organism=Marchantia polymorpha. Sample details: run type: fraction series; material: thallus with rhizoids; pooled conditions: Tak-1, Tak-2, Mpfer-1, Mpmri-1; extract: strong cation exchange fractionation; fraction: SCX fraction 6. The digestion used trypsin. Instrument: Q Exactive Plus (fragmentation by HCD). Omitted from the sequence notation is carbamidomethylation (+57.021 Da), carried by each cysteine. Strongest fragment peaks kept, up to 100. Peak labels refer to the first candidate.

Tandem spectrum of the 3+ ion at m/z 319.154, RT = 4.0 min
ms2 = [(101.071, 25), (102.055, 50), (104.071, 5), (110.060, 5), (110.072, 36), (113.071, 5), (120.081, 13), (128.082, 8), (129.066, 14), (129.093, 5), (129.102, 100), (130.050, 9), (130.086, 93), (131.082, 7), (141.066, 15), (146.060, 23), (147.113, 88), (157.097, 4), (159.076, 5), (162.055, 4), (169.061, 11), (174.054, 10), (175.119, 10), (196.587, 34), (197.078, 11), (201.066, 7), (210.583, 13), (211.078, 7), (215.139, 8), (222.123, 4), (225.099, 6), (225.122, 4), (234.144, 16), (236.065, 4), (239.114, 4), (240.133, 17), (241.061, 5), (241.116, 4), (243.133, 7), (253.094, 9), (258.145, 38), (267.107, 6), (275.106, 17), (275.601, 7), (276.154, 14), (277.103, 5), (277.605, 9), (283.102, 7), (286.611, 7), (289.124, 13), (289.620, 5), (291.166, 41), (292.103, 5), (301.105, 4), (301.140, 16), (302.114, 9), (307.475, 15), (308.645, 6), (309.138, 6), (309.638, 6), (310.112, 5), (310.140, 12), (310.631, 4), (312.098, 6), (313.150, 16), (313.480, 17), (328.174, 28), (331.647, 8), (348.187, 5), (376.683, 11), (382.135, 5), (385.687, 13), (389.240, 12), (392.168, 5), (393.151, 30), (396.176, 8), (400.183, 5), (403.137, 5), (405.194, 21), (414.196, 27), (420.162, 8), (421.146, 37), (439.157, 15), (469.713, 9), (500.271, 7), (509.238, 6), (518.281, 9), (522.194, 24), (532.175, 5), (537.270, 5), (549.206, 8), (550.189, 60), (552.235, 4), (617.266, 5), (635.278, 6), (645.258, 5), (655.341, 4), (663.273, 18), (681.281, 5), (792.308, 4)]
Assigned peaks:
147.11  y1
276.15  y2
389.24  y3
518.28  y4
655.34  y5
328.17  y5^2+
385.69  y6^2+
414.20  y7^2+
129.10  y1-H2O
130.09  y1-NH3
258.15  y2-H2O
500.27  y4-H2O
376.68  y6-H2O^2+
405.19  y7-H2O^2+
169.06  b2-NH3
283.10  b3-H2O
420.16  b4-H2O
421.15  b4-NH3
210.58  b4-H2O^2+
211.08  b4-NH3^2+
549.21  b5-H2O
550.19  b5-NH3
275.11  b5-H2O^2+
275.60  b5-NH3^2+
663.27  b6-NH3
331.65  b6-H2O^2+
792.31  b7-NH3
101.07  a1
313.15  p-H2O^3+
313.48  p-NH3^3+
215.14  int. EL-CO
225.10  int. DH-CO
225.12  int. EL-H2O
239.11  int. HE-CO
243.13  int. EL
253.09  int. DH
267.11  int. HE
310.11  int. GDH
382.14  int. DHE
439.16  int. GDHE
509.24  int. HELE
102.06  immonium E
110.07  immonium H
Suggested sequence: QGDHELEK [almost certain, 99%]
Molecular formula: C39H62N12O16 | Calculated monoisotopic mass: 954.4407 Da | Intensity explained: 62% | Cleavages seen: 7 of 7 | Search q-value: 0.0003 | Protein: CHCH domain-containing protein (AXG93_2490s1440, A0A176W6K6) | Protein positions: 117-124 | Organism: Marchantia polymorpha | Order not fixed by the main ion series: none